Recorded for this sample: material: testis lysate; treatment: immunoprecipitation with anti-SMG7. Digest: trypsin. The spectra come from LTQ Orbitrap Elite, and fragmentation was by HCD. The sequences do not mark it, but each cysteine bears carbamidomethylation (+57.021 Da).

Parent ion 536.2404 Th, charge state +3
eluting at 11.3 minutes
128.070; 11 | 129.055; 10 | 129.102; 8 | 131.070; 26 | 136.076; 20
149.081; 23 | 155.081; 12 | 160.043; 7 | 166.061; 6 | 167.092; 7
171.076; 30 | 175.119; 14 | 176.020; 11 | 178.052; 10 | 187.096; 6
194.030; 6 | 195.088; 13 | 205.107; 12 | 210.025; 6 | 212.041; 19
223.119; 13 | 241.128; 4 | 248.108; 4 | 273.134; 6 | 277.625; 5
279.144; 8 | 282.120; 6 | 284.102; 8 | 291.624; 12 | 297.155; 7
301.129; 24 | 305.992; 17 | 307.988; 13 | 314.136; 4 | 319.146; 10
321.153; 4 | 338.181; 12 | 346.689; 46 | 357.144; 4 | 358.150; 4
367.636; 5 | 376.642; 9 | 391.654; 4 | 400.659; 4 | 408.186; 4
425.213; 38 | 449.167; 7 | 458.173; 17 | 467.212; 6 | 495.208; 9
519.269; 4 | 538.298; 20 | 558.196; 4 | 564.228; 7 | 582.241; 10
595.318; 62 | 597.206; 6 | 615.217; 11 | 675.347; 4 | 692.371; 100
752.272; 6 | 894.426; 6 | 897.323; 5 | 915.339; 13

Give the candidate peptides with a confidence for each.
YHGHSMSDPGISYR (confident)

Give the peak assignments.
136.08 -> Y immonium; 155.08 -> int. PG; 167.09 -> int. HG-CO; 175.12 -> y1; 195.09 -> int. HG; 248.11 -> b4++; 273.13 -> a2; 282.12 -> int. GHS; 291.62 -> b5++; 301.13 -> b2; 321.15 -> y2-NH3; 338.18 -> y2; 346.69 -> y6++; 357.14 -> b6++; 358.15 -> b3; 391.65 -> b7-H2O++; 400.66 -> b7++; 408.19 -> y3-NH3; 425.21 -> y3; 449.17 -> b8-H2O++; 458.17 -> b8++; 467.21 -> a4; 495.21 -> b4; 538.30 -> y4; 564.23 -> b5-H2O; 582.24 -> b5; 595.32 -> y5; 675.35 -> y6-NH3; 692.37 -> y6; 894.43 -> y8; 897.32 -> b8-H2O; 915.34 -> b8

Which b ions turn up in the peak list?
b2, b3, b4, b5, b6, b7 and b8.

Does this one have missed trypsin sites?
No missed sites.

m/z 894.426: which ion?
Peak m/z 894.426 -> y8: the last 8 residues (SDPGISYR), charge 1+.

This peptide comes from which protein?
Pyruvate dehydrogenase E1 component subunit alpha, testis-specific form, mitochondrial (Pdha2, P35487), residues 290 to 303.